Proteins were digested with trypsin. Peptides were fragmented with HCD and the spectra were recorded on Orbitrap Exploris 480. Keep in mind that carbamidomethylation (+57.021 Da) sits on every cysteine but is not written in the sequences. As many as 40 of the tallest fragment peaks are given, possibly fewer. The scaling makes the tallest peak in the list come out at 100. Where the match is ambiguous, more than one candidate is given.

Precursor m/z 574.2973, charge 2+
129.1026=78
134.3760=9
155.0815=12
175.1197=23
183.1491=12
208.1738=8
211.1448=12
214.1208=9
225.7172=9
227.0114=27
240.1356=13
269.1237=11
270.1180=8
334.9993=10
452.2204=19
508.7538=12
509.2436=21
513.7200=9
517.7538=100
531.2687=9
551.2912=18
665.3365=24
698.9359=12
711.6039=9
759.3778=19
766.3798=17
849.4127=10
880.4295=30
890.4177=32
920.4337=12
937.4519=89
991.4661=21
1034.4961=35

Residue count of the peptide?
Length: 10 residues.

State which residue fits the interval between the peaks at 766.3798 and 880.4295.
Spacing 114.0497 -> asparagine (N), residue mass 114.0429.

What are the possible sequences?
1. LPGNTNVNYR (99%)

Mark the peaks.
175.1197,y1
452.2204,y3
551.2912,y4
665.3365,y5
766.3798,y6
880.4295,y7
937.4519,y8
1034.4961,y9
517.7538,y9(2+)
211.1448,b2
920.4337,y8-17
508.7538,y9-18(2+)
509.2436,y9-17(2+)
183.1491,a2
155.0815,int PG
269.1237,int PGN

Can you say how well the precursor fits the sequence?
Theory gives m/z 574.2964; the error is then +1.6 ppm.

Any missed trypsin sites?
None were missed.

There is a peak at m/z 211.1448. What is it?
You are looking at b2 at m/z 211.1448, which corresponds to the first 2 residues (LP), charge 1+.

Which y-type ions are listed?
y1, y3, y4, y5, y6, y7, y8 and y9.